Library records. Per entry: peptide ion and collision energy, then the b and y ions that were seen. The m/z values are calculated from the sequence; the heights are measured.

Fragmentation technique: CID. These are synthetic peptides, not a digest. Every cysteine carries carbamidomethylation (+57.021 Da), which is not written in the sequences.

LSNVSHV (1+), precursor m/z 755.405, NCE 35
- 255.145 | 260 = y2
- 315.166 | 20 = b3
- 342.177 | 370 = y3
- 414.235 | 50 = b4
- 441.246 | 70 = y4
- 501.267 | 60 = b5
- 555.289 | 160 = y5
- 638.326 | 999 = b6
- 642.321 | 80 = y6

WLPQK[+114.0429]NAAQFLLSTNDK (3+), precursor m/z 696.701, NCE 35
- 300.171 | 70 = b2
- 376.183 | 30 = y3
- 477.230 | 80 = y4
- 512.272 | 20 = b8++
- 525.282 | 30 = b4
- 533.282 | 20 = y9++
- 564.262 | 170 = y5
- 576.301 | 50 = b9++
- 649.836 | 50 = b10++
- 677.346 | 140 = y6
- 706.378 | 60 = b11++
- 762.920 | 80 = b12++
- 782.410 | 10 = y13++
- 790.430 | 80 = y7
- 806.436 | 30 = b13++
- 856.960 | 10 = b14++
- 894.966 | 999 = y15++
- 937.499 | 70 = y8
- 971.495 | 20 = b16++
- 1023.537 | 10 = b8
- 1065.557 | 30 = y9

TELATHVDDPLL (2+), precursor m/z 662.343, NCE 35
- 231.098 | 40 = b2
- 245.186 | 20 = y2
- 342.239 | 220 = y3
- 344.182 | 30 = b3
- 404.714 | 10 = y7++
- 415.219 | 20 = b4
- 434.214 | 20 = b8++
- 457.266 | 60 = y4
- 490.756 | 30 = y9++
- 491.727 | 30 = b9++
- 516.266 | 20 = b5
- 540.254 | 470 = b10++
- 547.298 | 110 = y10++
- 572.293 | 20 = y5
- 596.796 | 999 = b11++
- 611.819 | 20 = y11++
- 653.325 | 420 = b6
- 671.361 | 10 = y6
- 752.394 | 50 = b7
- 808.420 | 30 = y7
- 867.421 | 120 = b8
- 909.468 | 50 = y8
- 980.505 | 60 = y9
- 982.448 | 639 = b9
- 1079.500 | 90 = b10
- 1093.589 | 130 = y10
- 1192.584 | 70 = b11

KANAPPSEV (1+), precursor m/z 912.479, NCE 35
- 385.219 | 30 = b4
- 431.214 | 50 = y4
- 482.272 | 60 = b5
- 528.266 | 999 = y5
- 599.304 | 80 = y6
- 666.357 | 30 = b7
- 713.346 | 10 = y7
- 784.384 | 20 = y8
- 795.400 | 240 = b8

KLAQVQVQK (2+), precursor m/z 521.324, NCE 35
- 242.186 | 100 = b2
- 270.679 | 10 = b5++
- 275.171 | 90 = y2
- 313.223 | 70 = b3
- 334.708 | 50 = b6++
- 365.216 | 10 = y6++
- 374.240 | 160 = y3
- 384.242 | 60 = b7++
- 441.282 | 40 = b4
- 448.272 | 50 = b8++
- 457.277 | 110 = y8++
- 502.298 | 240 = y4
- 540.350 | 140 = b5
- 601.367 | 260 = y5
- 668.409 | 180 = b6
- 729.425 | 190 = y6
- 767.477 | 300 = b7
- 800.462 | 999 = y7
- 895.536 | 320 = b8
- 913.547 | 739 = y8

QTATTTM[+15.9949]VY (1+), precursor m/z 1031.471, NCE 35
- 402.198 | 27 = b4
- 428.185 | 149 = y3
- 503.246 | 40 = b5
- 529.233 | 189 = y4
- 604.294 | 95 = b6
- 630.280 | 257 = y5
- 731.328 | 310 = y6
- 751.329 | 257 = b7
- 802.365 | 216 = y7
- 850.398 | 999 = b8
- 903.413 | 27 = y8

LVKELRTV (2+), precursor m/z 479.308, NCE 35
- 213.160 | 60 = b2
- 219.134 | 10 = y2
- 341.255 | 20 = b3
- 370.245 | 20 = b6++
- 373.232 | 999 = y6++
- 375.235 | 50 = y3
- 420.769 | 50 = b7++
- 422.766 | 160 = y7++
- 470.297 | 180 = b4
- 488.319 | 190 = y4
- 583.381 | 20 = b5
- 617.362 | 390 = y5
- 739.482 | 20 = b6
- 745.457 | 350 = y6

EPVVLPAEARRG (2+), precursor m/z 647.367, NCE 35
- 378.709 | 60 = y7++
- 425.239 | 10 = b4
- 435.251 | 20 = y8++
- 459.279 | 60 = y4
- 484.785 | 20 = y9++
- 534.320 | 30 = y10++
- 538.324 | 20 = b5
- 582.846 | 999 = y11++
- 609.851 | 40 = b11++
- 756.411 | 80 = y7
- 835.456 | 20 = b8
- 869.495 | 20 = y8
- 968.564 | 20 = y9